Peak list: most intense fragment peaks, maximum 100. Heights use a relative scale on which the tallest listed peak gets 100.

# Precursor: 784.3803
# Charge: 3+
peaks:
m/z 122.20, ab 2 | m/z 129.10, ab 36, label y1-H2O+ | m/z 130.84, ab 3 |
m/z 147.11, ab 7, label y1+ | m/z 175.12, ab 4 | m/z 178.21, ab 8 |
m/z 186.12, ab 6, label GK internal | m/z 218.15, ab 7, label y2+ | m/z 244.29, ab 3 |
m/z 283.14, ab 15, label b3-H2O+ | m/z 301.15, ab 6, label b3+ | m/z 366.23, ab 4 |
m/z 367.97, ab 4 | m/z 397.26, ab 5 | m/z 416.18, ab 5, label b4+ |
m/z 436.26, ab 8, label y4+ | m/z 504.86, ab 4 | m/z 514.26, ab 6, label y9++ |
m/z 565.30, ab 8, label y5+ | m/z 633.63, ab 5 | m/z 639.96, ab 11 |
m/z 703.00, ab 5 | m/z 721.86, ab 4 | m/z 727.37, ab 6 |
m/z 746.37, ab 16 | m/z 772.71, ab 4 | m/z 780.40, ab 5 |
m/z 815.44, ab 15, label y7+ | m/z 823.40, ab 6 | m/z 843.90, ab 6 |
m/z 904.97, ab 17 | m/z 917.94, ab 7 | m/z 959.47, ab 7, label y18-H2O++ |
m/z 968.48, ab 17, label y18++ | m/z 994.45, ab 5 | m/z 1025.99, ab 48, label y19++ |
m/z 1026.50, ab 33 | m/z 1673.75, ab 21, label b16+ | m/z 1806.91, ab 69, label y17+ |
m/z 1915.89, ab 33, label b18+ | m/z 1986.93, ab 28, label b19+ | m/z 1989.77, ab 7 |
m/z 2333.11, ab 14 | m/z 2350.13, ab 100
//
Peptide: N[Deamidated]GKDEPARPSSPSPDHIEAFAK
Chance of being right: 0.90
Alternative assignments: none in contention
Theoretical neutral mass: 2350.1190 Da
Share of listed intensity explained: 54%
From protein: Uncharacterized protein LOC113494674 (LOC113494674, A0A7E5VKN5)
Protein positions: 272-293
Neutral mass: 2350.119 Da
Order taken from the database: N1-K3, P6-S13, P14-D15

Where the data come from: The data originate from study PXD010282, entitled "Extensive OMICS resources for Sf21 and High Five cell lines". Species in the dataset: Spodoptera frugiperda and Trichoplusia ni. Experimental condition: strain: High Five; material: cells; extract: tryptic peptides, high pH reversed-phase prefractionated; method: MaxQuant Andromeda peak list, HCD FTMS. Enzymatic digestion was performed using trypsin. The software merged each recognised isotope cluster into one peak at charge 1.